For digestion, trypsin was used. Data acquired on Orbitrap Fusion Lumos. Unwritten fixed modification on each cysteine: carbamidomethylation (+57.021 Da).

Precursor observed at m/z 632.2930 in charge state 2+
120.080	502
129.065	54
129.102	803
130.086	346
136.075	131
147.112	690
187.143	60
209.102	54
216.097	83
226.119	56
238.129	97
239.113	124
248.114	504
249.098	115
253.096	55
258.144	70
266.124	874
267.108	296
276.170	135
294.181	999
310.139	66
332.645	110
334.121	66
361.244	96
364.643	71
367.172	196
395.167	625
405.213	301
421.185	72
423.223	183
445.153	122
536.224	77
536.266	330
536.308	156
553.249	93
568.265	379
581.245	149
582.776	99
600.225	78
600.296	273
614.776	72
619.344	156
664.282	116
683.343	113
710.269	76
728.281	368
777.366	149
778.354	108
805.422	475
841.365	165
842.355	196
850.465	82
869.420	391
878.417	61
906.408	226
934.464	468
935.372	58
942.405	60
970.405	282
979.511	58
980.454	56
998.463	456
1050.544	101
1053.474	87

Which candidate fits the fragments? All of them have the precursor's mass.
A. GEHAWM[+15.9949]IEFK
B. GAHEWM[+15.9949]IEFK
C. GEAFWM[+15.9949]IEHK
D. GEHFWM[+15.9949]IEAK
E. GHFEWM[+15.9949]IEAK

Which one? B, GAHEWM[+15.9949]IEFK. b and y ions that find a matching peak: 13 for A, 17 for B, 1 for C, 1 for D and 1 for E.

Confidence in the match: 0.99
Assigned peaks:
120.08  imm F
129.07  b2+
129.10  y1-H2O+
130.09  y1-NH3+
147.11  y1+
209.10  int AH
238.13  a3+
239.11  int HE-CO
248.11  b3-H2O+
249.10  int HE-H2O
266.12  b3+
267.11  int HE
276.17  y2-H2O+
294.18  y2+
334.12  int WM[+15.9949]
364.64  b6++
367.17  a4+
395.17  b4+
405.21  y3-H2O+
421.19  b7++
423.22  y3+
536.27  y8-CH4SO++
536.31  y4+
553.25  a5+
568.27  y8++
581.25  b5+
600.23  int HEWM[+15.9949]
600.30  p-CH4SO++
619.34  y5-CH4SO+
664.28  b6-CH4SO+
683.34  y5+
710.27  b6-H2O+
728.28  b6+
777.37  b7-CH4SO+
805.42  y6-CH4SO+
841.37  b7+
869.42  y6+
906.41  b8-CH4SO+
934.46  y7-CH4SO+
942.41  a8+
970.41  b8+
980.45  y7-H2O+
998.46  y7+
1053.47  b9-CH4SO+